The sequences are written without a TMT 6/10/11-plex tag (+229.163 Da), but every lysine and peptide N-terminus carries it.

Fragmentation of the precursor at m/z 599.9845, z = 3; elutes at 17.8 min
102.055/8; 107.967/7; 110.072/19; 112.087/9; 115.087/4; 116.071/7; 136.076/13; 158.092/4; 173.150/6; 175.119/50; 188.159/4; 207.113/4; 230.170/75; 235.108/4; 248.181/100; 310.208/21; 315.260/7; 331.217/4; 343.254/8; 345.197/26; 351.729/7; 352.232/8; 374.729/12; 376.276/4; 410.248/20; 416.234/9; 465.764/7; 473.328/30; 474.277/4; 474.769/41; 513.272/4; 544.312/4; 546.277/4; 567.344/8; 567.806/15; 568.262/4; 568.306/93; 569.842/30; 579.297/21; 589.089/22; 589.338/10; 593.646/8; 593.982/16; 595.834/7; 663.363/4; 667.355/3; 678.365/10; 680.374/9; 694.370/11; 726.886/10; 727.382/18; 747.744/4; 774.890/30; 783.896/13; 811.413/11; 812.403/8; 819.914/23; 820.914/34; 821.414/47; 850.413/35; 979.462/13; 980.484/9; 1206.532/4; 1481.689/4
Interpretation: DAYVGDEAQ(+0.98)SKR - firm
Elemental formula: C71[13C]8H126N18[15N]2O27
Explained intensity: 38%
Cleavages seen: 9 of 11
Annotation: 175.119 y1 +R, 310.208 y3^2 +SK, 374.729 y4^2 +Q(+0.98), 410.248 y5^2 +A, 474.769 y6^2 +E, 727.382 y11^2, 345.197 b1 +D, 416.234 b2 +A, 579.297 b3 +Y, 678.365 b4 +V, 850.413 b6 +GD, 979.462 b7 +E, 158.092 y1-NH3, 465.764 y6-H2O^2, 593.982 prec-H2O^3, 102.055 imm E, 112.087 imm R-NH3, 136.076 imm Y, 230.170 cleaved tag

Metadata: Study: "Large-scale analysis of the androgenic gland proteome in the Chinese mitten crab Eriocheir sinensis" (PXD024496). The sample under study is from Eriocheir sinensis. Experimental condition: material: androgenic gland. Digested with trypsin. Instrument and fragmentation method: Q Exactive HF, HCD.